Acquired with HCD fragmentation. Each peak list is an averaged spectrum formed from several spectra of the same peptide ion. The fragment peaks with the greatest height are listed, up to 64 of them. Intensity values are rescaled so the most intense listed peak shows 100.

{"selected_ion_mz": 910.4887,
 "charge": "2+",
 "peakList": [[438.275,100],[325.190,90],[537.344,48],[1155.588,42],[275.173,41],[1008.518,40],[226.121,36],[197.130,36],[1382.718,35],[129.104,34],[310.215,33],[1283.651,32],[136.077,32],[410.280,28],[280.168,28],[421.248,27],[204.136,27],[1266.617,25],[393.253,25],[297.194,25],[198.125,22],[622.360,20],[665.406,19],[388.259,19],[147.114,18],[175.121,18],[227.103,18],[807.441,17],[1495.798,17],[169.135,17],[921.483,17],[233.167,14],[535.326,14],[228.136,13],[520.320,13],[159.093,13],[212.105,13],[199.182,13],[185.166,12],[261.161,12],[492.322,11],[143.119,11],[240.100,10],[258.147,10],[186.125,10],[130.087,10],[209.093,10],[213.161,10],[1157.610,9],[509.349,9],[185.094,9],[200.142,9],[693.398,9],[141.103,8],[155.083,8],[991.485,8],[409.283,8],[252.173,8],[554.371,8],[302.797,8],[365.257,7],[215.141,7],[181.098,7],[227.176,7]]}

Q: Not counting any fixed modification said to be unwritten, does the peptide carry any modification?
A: The answer is yes: carbamidomethylation on the N-terminus.

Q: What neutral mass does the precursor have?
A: The neutral mass is 1818.963 Da, from (m/z − 1.00728) × 2.

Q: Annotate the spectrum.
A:
y1 +K 147.114
y2 +G 204.136
y3 +A 275.173
y4 +I 388.259
y5 +F 535.326
y6 +S 622.360
y7 +A 693.398
y9 +GG 807.441
y10 +N 921.483
y11 +S 1008.518
y12 +F 1155.588
y13 +Q 1283.651
y14 +V 1382.718
y15 +I 1495.798
b2 +[+57.0215]-AP 226.121
b3 +V 325.190
b4 +I 438.275
b5 +V 537.344
b6 +Q 665.406
y1-H2O 129.104
y1-NH3 130.087
y2-H2O 186.125
y3-NH3 258.147
y11-NH3 991.485
y13-NH3 1266.617
a2 198.125
a3 297.194
a4 410.280
a5 509.349
PV-CO internal 169.135
VI-CO internal 185.166
PV internal 197.130
VQ-CO internal 200.142
VI internal 213.161
VQ internal 228.136
FI-CO internal 233.167
FI internal 261.161
PVI internal 310.215
PVIV internal 409.283

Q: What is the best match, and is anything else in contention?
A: [+57.0215]-APVIVQFSNGGASFIAGK, near certain

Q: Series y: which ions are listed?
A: y1, y2, y3, y4, y5, y6, y7, y9, y10, y11, y12, y13, y14 and y15.

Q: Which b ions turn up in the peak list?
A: b2, b3, b4, b5 and b6.

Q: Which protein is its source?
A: Fructose-bisphosphate aldolase class 2 (fbaA, P0AB71), residues 55 to 72.